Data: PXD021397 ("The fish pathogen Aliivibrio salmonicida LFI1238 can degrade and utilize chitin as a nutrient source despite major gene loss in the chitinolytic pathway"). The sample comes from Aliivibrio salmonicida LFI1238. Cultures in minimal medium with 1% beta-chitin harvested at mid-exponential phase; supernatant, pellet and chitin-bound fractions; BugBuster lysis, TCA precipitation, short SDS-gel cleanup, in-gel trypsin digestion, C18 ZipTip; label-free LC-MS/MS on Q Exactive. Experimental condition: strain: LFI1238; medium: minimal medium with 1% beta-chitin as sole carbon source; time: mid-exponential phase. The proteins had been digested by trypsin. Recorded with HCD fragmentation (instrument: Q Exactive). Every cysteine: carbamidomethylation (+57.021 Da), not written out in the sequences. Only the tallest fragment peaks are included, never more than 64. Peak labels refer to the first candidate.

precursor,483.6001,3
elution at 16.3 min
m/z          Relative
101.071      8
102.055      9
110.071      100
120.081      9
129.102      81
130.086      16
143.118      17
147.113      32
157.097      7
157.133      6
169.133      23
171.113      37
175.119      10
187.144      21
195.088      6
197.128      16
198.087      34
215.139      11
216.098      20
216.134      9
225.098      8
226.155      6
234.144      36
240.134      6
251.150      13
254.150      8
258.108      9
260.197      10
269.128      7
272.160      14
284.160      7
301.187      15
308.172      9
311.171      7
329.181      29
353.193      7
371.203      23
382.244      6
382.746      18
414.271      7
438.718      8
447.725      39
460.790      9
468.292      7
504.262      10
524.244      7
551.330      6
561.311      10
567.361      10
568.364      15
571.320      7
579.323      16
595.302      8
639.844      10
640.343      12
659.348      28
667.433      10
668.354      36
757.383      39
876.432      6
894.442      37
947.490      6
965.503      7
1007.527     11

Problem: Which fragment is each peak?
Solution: 110.071 -> immonium H, 129.102 -> y1-H2O, 757.383 -> y7, 447.725 -> y8++, 894.442 -> y8, 171.113 -> b2, 668.354 -> y13++, 234.144 -> y2, 198.087 -> internal GSA-H2O, 147.113 -> y1, 329.181 -> b4, 659.348 -> y13-H2O++, 371.203 -> y3, 216.098 -> internal GSA, 143.118 -> a2, 130.086 -> y1-NH3, 301.187 -> a4, 272.160 -> internal SAL, 251.150 -> internal LH, 640.343 -> y12++ 13C, 1007.527 -> y9, 639.844 -> y12++, 504.262 -> y9++, 308.172 -> internal LHG, 216.134 -> y2-H2O, 102.055 -> immonium E, 254.150 -> internal SAL-H2O, 438.718 -> y8-H2O++, 225.098 -> internal HS, 353.193 -> y3-H2O, 965.503 -> b10, 311.171 -> b4-H2O, 571.320 -> y5, 195.088 -> internal HG, 947.490 -> b10-H2O, 876.432 -> y8-H2O, 240.134 -> b3-H2O

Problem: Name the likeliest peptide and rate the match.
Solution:
* IGSALLHGESIHSK [confident, 99%]

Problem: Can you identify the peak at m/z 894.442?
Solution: It is y8 at m/z 894.442: the last 8 residues (HGESIHSK), charge 1+.

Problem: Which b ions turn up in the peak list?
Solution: b2, b4 and b10.